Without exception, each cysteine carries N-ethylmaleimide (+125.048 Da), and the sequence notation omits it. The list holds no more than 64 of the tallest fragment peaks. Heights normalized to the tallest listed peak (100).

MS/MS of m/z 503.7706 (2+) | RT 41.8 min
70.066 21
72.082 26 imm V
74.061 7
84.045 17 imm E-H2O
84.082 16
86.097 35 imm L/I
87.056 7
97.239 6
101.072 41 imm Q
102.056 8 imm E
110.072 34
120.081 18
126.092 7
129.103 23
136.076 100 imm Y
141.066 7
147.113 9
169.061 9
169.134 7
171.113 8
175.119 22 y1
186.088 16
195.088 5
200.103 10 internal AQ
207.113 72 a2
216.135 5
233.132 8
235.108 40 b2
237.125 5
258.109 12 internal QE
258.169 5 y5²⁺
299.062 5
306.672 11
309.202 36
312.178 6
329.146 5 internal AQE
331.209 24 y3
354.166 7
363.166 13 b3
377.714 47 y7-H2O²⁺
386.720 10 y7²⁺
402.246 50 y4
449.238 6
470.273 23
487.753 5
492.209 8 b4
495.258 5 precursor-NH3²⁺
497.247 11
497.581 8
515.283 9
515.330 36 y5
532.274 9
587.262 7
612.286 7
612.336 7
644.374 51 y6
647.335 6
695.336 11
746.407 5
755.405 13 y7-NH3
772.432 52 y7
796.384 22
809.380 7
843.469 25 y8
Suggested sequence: YAQEIAGVR (secure)
Calculated mass: 1005.5243 Da
Bonds covered: 7 of 8
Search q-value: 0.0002
Protein match: tRNA (guanine(26)-N(2))-dimethyltransferase (Trm1, Q9VK89)
Protein's organism: Drosophila melanogaster
Measured neutral mass: 1005.527 Da
Order not shown by the fragments: G7-V8

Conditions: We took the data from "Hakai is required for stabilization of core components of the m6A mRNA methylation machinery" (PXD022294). organism=Drosophila melanogaster. The digesting enzyme was trypsin. Spectra from Q Exactive Plus, fragmentation method HCD.